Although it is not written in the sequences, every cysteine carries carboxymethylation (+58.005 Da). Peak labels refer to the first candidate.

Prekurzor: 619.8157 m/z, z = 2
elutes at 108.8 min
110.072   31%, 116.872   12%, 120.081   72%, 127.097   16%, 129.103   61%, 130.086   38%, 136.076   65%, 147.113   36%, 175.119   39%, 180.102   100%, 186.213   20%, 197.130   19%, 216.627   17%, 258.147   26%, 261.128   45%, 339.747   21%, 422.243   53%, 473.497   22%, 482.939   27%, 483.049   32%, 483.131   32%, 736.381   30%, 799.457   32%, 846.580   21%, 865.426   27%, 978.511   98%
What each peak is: imm. F (120.08); y1-H2O (129.10); y1-NH3 (130.09); y1 (147.11); b2-CH4SO (197.13); y2-NH3 (258.15); b2 (261.13); y3 (422.24); y5 (736.38); y6 (865.43); y7 (978.51)
Peptide call: LM[Oxidation]LEWQFQK (0.99)
Monoisotopic mass: 1237.6165 Da
Mass error: +0.3 ppm
Explained intensity: 51%
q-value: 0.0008
Protein match: Afadin (AFDN, P55196)
Protein's organism: Homo sapiens
Neutral mass: 1237.617 Da
Residues the ladder does not order: L1-M2, W5-Q6, F7-Q8

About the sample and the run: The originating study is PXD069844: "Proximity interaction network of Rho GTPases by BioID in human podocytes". The sample is from Homo sapiens. Sample details: material: immortalized podocytes, streptavidin pulldown; treatment: BioID bait Rac1; genotype: wild type. The protease here was trypsin. Measurements were performed with Orbitrap Fusion as the instrument.